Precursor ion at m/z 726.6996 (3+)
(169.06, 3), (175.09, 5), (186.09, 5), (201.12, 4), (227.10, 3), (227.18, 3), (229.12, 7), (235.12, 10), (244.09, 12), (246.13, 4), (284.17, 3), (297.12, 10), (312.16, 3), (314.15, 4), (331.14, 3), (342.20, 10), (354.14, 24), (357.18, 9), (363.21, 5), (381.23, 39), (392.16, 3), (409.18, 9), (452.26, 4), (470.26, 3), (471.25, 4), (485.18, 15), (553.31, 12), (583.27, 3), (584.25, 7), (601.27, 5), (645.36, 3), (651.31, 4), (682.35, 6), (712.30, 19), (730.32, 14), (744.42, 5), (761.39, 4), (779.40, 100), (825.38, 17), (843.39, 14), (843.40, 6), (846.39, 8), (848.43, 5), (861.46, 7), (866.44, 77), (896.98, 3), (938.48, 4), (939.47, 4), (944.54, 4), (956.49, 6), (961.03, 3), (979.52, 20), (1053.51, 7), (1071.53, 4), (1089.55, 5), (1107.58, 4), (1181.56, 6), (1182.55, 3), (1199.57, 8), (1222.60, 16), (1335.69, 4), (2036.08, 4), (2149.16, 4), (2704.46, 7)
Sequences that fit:
* QGQGMVELLDQLSPETAPHK (0.99)
PTMs: none; Calculated mass: 2177.0787 Da; Share of listed intensity explained: 82%; Bonds covered: 15 of 19; Order not fixed by the main ion series: Q1-G2, G4-V6, H19-K20
Assignments: [(169.06, "b2-NH3"), (186.09, "b2"), (201.12, "internal LS"), (227.10, "internal PE"), (227.18, "internal LL"), (229.12, "internal VE"), (235.12, "internal PH"), (244.09, "internal DQ"), (284.17, "y2"), (297.12, "b3-NH3"), (314.15, "b3"), (342.20, "internal VEL"), (354.14, "b4-NH3"), (357.18, "internal LDQ"), (363.21, "y3-H2O"), (381.23, "y3"), (452.26, "y4"), (470.26, "internal LLDQ"), (471.25, "internal ELLD"), (485.18, "b5-NH3"), (553.31, "y5"), (583.27, "b6-H2O"), (584.25, "b6-NH3"), (601.27, "b6"), (682.35, "y6"), (730.32, "b7"), (761.39, "y7-H2O"), (779.40, "y7"), (825.38, "b8-H2O"), (843.40, "b8"), (848.43, "y8-H2O"), (866.44, "y8"), (938.48, "b9-H2O"), (939.47, "b9-NH3"), (956.49, "b9"), (979.52, "y9"), (1053.51, "b10-H2O"), (1089.55, "parent^2+"), (1107.58, "y10"), (1181.56, "b11-H2O"), (1182.55, "b11-NH3"), (1199.57, "b11"), (1222.60, "y11"), (1335.69, "y12")]

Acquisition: The sample was obtained from Nematostella vectensis. Proteins were subjected to digestion with trypsin. The instrument was Q Exactive. Where isotope peaks gave a fragment's charge, it was converted to its singly charged m/z.